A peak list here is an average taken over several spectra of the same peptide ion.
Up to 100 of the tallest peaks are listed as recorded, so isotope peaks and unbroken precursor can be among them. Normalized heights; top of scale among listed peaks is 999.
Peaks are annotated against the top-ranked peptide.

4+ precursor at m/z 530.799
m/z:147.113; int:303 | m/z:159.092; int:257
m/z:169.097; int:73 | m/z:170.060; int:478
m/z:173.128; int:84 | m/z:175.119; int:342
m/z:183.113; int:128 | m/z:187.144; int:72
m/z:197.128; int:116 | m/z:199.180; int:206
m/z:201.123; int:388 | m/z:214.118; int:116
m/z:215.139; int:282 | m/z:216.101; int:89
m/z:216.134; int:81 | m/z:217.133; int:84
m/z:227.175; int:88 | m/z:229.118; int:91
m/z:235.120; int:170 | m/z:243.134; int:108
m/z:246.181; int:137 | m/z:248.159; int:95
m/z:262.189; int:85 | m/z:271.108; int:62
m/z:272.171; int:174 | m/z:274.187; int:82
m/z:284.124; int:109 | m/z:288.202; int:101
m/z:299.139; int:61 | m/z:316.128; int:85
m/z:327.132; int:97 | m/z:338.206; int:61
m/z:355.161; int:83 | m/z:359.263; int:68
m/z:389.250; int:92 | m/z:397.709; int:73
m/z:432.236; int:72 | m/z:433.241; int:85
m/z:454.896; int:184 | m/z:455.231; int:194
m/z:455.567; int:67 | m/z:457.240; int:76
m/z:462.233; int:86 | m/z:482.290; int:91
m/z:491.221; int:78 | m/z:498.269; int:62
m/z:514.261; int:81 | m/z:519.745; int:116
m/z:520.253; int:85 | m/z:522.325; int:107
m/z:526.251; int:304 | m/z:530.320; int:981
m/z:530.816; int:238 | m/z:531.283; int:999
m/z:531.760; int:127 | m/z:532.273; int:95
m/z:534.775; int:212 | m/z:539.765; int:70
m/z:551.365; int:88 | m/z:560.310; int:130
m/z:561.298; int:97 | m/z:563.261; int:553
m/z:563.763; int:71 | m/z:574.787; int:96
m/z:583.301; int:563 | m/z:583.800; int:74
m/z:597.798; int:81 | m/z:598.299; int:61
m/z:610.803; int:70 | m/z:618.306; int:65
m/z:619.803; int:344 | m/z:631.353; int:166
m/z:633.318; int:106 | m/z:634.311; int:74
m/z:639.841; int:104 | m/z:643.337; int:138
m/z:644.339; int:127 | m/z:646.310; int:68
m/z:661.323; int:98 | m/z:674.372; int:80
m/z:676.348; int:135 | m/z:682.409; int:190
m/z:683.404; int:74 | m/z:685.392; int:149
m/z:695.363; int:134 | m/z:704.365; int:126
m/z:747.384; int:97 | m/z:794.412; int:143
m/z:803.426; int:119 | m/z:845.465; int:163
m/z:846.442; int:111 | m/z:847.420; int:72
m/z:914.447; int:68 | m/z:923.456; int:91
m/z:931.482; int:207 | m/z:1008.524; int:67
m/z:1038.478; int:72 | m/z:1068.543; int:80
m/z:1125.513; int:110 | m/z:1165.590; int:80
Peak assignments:
147.113 y(1)+ +K
246.181 y(2)+ +V
359.263 y(3)+ +I
522.325 y(4)+ +Y
685.392 y(5)+ +Y
216.134 b(2)+ +SK
Candidate sequences:
#1 SKLIHQGEKAETLYYIVK: probable, 90%
Monoisotopic mass: 2119.1677 Da

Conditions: The sample was obtained from Escherichia coli. The peptide ions were fragmented by HCD.